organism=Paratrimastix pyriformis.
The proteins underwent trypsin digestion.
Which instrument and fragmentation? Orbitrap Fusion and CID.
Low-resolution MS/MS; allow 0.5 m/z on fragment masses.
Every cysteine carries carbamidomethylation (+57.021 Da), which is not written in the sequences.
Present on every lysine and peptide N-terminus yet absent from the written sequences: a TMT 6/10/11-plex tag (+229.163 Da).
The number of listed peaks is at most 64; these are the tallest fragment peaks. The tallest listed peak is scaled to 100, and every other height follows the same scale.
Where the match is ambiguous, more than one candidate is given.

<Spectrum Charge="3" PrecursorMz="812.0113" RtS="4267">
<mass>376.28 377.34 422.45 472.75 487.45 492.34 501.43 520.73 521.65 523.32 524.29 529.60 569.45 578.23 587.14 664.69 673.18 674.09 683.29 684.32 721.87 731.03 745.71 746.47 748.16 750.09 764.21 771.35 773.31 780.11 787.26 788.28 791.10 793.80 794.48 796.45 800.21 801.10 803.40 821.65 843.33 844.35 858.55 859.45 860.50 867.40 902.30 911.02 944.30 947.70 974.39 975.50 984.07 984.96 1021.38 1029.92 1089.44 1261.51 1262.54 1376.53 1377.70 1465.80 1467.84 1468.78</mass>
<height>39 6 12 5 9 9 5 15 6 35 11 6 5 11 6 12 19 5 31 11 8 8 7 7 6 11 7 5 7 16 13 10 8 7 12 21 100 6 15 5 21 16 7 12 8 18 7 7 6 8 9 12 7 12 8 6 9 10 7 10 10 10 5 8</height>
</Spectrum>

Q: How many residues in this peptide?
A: It has 19 residues.

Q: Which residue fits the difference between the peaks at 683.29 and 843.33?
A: Observed 160.04, residue mass 160.03, matched to cysteine (C) with carbamidomethylation.

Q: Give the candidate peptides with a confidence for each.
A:
1. AGEGEGEDDGDDGGTCCFK - 99%

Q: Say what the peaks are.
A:
y1: 376.28
y1 M+1: 377.34
y4(2+): 422.45
y5(2+): 472.75
b3: 487.45
y6(2+): 501.43
y2: 523.32
y2 M+1: 524.29
b5 or y10(2+): 673.18
y3: 683.29
y3 M+1: 684.32
y11-18(2+): 721.87
y11(2+): 731.03
b14(2+): 745.71
b15-18(2+): 787.26
b15(2+): 796.45
y4: 843.33
b7: 859.45
b7 M+1: 860.50
b16-18(2+): 867.40
y5: 944.30
b8 or y16(2+): 974.39
b9: 1089.44
b11: 1261.51
b11 M+1: 1262.54
b12: 1376.53
b12 M+1: 1377.70

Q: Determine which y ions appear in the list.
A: y1, y2, y3, y4, y5, y6 and y11.

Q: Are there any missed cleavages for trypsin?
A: Missed cleavages: none.

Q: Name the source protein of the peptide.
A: Serine/threonine-protein kinase 4 (PAPYR_4409, A0ABQ8UKB5), residues 331 to 349.

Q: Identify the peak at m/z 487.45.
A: m/z 487.45 corresponds to b3, i.e. the first 3 residues (AGE), charge 1+.